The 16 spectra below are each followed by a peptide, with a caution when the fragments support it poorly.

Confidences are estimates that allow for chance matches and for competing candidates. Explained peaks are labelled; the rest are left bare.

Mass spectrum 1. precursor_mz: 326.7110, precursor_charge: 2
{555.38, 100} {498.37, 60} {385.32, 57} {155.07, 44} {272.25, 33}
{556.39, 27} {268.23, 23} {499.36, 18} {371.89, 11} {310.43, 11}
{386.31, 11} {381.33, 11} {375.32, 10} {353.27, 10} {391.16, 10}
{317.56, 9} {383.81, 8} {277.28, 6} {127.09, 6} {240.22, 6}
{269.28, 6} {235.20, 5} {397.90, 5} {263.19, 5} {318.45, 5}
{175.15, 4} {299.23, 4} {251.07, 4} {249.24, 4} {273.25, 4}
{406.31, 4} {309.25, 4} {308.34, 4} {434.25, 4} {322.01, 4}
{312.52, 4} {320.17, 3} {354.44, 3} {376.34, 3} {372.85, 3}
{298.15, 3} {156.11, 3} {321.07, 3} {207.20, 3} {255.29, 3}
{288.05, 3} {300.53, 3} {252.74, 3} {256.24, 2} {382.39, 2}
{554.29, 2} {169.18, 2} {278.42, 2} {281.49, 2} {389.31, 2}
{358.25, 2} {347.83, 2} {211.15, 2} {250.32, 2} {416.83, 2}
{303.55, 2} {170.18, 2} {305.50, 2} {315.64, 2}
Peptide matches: unidentified

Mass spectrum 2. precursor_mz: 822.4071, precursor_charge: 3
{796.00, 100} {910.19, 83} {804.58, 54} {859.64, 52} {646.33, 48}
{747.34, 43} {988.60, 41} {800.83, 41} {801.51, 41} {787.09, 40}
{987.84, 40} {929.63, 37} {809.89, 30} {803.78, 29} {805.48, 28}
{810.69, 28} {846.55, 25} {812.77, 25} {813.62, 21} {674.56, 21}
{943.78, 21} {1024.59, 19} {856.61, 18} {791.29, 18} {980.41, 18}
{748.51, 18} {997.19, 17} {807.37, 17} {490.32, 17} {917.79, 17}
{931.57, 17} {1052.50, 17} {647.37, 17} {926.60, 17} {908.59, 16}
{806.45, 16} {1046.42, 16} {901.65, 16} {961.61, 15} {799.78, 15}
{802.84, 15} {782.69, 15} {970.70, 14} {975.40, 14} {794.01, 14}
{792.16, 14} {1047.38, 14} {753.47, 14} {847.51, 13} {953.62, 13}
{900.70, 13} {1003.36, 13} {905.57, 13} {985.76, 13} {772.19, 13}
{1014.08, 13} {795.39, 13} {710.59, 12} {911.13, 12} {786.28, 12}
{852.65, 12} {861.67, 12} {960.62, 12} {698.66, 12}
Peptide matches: no reliable match

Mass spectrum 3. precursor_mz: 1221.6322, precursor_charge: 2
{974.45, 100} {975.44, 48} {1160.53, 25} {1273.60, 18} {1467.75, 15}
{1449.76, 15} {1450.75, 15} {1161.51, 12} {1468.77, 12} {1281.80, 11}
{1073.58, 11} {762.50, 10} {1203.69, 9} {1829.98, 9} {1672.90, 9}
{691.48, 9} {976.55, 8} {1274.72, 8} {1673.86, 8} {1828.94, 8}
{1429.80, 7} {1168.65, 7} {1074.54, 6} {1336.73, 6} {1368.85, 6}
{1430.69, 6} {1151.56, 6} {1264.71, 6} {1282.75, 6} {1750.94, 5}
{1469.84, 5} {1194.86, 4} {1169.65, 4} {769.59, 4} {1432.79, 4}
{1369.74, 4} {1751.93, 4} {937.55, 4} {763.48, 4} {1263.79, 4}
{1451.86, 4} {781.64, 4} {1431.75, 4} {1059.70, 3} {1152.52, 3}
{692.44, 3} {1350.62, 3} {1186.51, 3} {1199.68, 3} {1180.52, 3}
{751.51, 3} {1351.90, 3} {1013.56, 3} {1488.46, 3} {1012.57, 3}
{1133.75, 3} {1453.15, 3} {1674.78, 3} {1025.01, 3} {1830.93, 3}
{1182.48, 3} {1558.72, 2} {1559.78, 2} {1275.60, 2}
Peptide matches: none found

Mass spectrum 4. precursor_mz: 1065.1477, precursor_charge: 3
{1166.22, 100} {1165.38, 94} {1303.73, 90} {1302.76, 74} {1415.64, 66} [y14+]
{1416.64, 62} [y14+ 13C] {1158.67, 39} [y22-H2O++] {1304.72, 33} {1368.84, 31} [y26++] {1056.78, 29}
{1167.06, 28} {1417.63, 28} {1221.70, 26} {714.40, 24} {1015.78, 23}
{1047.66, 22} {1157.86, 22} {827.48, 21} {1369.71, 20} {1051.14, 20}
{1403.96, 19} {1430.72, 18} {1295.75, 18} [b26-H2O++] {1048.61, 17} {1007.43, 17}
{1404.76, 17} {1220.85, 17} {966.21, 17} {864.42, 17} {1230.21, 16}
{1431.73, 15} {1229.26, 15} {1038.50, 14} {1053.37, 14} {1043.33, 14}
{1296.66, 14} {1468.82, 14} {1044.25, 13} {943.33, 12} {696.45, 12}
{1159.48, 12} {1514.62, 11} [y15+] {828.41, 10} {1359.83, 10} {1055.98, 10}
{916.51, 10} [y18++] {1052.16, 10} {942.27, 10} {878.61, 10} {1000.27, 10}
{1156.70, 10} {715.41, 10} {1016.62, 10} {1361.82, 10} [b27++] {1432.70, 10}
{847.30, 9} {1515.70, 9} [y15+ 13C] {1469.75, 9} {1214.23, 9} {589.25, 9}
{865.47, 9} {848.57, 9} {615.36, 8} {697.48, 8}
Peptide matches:
1) VEGTATSDVVC(cam)ENTTDVPSSGESTSPNPIDK 40%

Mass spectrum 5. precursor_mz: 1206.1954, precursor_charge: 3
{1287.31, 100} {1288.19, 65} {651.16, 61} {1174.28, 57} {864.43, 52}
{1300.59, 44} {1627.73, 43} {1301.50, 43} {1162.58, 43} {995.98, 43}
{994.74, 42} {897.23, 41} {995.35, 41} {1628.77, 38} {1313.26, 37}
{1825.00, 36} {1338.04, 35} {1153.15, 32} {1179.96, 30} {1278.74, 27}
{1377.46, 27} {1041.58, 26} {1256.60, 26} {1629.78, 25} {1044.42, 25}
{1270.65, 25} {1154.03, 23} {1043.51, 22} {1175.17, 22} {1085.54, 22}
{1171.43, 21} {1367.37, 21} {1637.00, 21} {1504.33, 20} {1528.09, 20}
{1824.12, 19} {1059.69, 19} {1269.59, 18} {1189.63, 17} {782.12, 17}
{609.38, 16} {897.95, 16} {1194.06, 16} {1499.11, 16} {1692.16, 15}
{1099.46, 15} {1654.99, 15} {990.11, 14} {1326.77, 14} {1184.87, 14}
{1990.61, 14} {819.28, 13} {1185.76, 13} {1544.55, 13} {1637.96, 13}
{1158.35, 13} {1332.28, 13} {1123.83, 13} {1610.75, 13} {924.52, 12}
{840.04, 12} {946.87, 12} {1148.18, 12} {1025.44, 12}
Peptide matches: unassigned

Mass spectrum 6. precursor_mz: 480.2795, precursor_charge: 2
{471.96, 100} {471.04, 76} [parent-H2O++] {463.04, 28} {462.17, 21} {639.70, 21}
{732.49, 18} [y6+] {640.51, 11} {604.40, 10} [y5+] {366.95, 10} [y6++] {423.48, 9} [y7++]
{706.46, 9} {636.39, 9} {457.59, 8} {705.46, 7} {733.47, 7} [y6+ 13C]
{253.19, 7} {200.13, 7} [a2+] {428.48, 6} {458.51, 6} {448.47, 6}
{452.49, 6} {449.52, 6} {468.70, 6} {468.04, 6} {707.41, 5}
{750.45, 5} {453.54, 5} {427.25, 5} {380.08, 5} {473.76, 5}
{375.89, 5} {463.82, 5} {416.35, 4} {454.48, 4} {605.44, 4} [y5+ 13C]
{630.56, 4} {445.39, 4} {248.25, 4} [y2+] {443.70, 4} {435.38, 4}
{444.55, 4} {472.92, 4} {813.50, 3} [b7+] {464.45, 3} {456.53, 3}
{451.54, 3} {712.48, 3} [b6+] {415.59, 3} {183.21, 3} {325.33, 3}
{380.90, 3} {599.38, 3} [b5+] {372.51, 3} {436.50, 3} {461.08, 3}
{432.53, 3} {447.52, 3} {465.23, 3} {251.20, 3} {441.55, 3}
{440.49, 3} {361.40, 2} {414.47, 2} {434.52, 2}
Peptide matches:
1) NLKNEITK 65%

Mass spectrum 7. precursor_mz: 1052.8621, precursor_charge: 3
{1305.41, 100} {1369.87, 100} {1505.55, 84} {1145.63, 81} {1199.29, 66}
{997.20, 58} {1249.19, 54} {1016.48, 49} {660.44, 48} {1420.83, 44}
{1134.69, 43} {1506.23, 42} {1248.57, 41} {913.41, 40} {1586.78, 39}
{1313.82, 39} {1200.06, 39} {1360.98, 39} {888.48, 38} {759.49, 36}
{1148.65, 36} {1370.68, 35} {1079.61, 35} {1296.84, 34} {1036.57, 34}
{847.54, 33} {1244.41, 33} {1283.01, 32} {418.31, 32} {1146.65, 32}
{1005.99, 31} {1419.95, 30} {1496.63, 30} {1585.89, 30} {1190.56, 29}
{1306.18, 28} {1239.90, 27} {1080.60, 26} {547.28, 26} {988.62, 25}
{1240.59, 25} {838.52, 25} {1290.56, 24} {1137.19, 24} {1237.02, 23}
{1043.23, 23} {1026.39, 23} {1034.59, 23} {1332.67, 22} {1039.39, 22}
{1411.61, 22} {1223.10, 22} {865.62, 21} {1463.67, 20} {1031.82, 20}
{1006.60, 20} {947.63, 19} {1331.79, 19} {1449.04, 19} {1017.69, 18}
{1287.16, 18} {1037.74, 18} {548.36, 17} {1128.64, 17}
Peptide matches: unidentified

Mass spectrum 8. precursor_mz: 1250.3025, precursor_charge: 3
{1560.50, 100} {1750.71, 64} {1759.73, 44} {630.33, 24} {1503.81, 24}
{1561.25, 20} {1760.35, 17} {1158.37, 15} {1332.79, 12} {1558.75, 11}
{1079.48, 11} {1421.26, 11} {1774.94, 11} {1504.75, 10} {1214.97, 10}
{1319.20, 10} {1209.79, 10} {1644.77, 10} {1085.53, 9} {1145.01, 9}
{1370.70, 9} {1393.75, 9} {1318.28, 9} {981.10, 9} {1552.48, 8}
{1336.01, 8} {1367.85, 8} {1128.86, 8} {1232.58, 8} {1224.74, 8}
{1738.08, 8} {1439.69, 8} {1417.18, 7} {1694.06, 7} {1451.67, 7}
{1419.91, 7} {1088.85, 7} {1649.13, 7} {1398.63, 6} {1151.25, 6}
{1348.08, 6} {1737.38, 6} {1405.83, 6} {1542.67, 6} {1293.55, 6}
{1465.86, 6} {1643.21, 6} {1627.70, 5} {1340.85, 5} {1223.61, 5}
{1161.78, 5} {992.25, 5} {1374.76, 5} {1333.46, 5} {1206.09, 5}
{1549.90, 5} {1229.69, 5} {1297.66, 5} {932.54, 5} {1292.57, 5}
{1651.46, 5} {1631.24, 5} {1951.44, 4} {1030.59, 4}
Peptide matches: unknown

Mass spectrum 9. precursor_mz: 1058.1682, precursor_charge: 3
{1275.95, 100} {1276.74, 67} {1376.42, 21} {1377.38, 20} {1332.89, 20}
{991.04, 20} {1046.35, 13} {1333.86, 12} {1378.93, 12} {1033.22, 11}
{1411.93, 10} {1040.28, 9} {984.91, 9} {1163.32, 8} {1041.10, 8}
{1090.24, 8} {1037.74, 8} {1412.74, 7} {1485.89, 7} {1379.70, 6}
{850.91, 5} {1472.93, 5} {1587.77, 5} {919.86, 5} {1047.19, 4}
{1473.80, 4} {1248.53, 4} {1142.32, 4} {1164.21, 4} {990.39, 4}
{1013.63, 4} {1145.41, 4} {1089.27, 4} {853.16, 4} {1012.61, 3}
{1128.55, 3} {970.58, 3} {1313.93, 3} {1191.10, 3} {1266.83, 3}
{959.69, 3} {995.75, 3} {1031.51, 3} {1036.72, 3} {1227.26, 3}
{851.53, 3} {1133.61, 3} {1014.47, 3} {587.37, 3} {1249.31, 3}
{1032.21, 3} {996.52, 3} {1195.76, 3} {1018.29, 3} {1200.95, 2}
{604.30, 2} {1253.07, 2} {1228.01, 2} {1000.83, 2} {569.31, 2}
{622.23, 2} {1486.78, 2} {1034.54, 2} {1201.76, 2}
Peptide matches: none found

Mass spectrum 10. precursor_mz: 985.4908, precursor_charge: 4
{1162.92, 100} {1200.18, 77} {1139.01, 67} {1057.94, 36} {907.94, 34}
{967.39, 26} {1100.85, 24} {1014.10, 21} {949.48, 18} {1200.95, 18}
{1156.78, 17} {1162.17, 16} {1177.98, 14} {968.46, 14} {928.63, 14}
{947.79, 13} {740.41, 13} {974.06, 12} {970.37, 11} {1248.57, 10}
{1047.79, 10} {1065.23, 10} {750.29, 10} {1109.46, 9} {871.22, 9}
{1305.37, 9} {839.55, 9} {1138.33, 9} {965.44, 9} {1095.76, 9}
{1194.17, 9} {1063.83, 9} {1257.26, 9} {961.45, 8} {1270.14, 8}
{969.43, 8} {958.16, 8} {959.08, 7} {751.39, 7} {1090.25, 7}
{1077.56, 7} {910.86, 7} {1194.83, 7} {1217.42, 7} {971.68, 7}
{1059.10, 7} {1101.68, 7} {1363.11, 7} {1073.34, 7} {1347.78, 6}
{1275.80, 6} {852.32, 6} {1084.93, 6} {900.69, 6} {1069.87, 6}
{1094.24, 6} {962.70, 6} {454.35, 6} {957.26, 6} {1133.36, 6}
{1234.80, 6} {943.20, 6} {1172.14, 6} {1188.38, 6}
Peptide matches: no peptide assigned

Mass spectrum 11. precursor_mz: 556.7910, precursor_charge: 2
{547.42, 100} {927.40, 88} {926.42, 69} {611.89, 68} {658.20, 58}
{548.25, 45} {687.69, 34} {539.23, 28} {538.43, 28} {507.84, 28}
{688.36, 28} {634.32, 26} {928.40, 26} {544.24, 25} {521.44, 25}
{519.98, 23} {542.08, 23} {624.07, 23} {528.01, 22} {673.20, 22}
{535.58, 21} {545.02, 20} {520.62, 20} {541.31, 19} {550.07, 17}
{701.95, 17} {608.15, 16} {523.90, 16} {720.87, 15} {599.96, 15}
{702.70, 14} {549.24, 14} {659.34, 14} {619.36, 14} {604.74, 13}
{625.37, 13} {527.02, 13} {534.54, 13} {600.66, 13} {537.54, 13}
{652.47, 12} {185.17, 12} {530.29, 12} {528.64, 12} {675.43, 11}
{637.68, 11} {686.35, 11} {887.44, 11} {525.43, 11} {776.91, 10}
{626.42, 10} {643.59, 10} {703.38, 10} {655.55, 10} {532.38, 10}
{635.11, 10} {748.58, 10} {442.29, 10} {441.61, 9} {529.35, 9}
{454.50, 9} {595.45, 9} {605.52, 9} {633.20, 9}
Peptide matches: unassigned

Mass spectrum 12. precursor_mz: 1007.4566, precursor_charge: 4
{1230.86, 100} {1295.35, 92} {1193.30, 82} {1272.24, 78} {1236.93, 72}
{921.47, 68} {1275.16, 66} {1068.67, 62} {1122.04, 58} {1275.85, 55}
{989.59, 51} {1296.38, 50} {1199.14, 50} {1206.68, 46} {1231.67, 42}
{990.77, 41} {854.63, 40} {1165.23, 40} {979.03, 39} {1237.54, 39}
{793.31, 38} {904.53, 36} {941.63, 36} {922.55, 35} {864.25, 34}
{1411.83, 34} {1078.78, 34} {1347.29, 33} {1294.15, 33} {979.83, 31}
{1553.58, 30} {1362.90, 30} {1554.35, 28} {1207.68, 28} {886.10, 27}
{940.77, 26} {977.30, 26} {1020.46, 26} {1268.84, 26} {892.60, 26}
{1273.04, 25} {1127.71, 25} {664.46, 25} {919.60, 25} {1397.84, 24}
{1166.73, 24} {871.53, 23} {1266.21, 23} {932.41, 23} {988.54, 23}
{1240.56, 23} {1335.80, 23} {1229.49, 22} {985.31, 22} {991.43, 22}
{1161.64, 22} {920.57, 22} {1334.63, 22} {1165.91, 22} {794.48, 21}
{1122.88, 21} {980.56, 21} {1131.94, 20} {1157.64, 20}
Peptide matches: no peptide assigned

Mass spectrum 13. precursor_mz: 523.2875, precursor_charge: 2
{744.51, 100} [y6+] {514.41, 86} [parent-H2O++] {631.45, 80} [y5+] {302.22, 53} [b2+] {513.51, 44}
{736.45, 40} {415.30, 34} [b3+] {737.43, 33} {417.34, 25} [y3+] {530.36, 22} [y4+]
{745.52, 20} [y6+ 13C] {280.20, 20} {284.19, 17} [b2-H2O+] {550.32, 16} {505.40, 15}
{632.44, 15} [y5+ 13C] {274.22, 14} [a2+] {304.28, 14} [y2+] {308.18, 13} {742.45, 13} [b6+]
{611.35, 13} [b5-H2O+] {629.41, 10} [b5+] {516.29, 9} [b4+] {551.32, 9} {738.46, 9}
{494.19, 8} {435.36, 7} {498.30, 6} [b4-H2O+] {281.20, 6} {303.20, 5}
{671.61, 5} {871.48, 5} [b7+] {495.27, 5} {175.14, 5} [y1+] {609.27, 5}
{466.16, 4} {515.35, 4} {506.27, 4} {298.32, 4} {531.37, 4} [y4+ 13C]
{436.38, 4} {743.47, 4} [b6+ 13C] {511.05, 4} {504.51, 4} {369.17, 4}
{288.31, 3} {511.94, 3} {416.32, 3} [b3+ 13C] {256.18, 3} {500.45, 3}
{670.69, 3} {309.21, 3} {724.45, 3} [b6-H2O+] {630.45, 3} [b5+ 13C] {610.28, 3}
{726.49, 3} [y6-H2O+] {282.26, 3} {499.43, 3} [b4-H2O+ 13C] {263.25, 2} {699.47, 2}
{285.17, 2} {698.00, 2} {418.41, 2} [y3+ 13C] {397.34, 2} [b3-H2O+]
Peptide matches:
1) DWLTLLER 98%

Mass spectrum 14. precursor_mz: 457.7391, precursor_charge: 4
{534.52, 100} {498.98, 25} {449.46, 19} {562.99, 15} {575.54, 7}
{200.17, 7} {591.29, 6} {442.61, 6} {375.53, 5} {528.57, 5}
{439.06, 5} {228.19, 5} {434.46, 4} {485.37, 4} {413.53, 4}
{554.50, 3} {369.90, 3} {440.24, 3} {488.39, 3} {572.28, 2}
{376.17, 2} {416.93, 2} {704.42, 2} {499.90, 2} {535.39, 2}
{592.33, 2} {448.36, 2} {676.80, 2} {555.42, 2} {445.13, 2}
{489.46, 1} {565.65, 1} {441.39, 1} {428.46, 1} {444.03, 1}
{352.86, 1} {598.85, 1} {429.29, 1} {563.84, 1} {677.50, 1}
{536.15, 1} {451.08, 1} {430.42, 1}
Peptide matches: no reliable match

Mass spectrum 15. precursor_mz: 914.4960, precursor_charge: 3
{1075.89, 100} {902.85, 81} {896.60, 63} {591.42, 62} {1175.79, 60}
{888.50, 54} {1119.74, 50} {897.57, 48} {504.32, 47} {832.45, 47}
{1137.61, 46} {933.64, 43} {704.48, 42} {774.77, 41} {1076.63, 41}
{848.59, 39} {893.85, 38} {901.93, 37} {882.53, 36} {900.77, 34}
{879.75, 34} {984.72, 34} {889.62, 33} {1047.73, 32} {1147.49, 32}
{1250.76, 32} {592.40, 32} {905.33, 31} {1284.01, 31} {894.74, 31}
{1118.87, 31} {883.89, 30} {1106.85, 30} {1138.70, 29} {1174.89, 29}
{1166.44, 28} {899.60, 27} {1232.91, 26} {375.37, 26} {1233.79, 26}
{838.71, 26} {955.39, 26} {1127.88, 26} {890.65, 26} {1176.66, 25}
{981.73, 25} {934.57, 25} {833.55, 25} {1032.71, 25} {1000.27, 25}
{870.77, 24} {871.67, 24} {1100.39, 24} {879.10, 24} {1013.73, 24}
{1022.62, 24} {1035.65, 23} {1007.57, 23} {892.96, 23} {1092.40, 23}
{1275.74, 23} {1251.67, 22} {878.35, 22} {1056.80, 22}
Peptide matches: unassigned

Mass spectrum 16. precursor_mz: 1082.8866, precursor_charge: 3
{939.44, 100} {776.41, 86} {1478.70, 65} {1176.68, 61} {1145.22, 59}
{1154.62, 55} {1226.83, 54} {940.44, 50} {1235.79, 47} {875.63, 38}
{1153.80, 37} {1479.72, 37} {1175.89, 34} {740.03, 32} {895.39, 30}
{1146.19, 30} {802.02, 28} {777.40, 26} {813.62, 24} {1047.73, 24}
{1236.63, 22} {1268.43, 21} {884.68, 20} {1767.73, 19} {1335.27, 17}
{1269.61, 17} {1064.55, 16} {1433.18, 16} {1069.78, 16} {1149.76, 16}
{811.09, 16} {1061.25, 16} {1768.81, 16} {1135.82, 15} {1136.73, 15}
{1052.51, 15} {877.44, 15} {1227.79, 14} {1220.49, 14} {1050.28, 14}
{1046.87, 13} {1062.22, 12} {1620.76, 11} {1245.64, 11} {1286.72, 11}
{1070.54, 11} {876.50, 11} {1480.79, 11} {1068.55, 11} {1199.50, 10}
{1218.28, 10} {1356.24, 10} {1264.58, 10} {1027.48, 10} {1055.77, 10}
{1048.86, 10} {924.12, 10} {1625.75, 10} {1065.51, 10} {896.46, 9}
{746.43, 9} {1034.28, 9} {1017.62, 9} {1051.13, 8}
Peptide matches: not identified

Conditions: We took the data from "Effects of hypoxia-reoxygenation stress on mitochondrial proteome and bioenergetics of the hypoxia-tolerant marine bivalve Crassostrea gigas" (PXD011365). The biological material was derived from Magallana gigas. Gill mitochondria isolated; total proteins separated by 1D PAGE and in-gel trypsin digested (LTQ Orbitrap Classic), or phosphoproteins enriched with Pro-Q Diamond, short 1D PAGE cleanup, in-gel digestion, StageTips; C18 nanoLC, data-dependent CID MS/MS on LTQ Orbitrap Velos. Proteins were proteolysed with trypsin. Expect fragment mass errors of up to 0.5 m/z.